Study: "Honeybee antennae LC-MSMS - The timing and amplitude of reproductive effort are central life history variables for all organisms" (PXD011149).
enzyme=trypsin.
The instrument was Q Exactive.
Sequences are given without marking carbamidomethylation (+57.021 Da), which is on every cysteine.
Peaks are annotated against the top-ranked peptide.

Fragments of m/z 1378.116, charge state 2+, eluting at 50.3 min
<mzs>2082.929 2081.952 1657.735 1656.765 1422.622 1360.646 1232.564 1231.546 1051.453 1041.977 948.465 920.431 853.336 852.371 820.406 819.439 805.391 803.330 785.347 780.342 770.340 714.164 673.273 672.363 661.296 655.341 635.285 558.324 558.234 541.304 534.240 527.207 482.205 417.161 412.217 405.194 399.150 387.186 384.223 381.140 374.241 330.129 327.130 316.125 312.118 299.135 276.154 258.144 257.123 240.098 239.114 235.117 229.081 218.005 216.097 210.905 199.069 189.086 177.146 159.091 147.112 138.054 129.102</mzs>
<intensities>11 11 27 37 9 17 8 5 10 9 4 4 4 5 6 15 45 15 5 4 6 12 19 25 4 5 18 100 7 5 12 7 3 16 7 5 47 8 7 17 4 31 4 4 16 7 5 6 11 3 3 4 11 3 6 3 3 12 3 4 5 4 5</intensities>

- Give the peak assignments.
  147.112	y1 +K
276.154	y2 +E
405.194	y3 +E
534.240	y4 +E
635.285	y5 +T
805.391	y7 +GL
920.431	y8 +D
1051.453	y9 +M
661.296	y12(2+) +NGV
1422.622	y13 +T
780.342	y14(2+) +H
1656.765	y15 +P
2082.929	y19
1041.977	y19(2+)
229.081	b2 +(ac)-AD
330.129	b3 +T
417.161	b4 +S
673.273	b6 +QQ
770.340	b7 +P
129.102	y1-H2O
258.144	y2-H2O
387.186	y3-H2O
312.118	b3-H2O
399.150	b4-H2O
527.207	b5-H2O
1231.546	b23-H2O(2+)
189.086	TS internal
216.097	SQ internal
235.117	PH internal
239.114	HT internal
257.123	QQ internal

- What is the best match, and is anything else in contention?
  (ac)-ADTSQQPLSEPHTNGVMDGLTEEEK - 90%

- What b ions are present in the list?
  b2, b3, b4, b6 and b7.

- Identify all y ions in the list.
  y1, y2, y3, y4, y5, y7, y8, y9, y12, y13, y14, y15 and y19.

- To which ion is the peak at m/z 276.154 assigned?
  The m/z 276.154 peak is y2, meaning the last 2 residues (EK), charge 1+.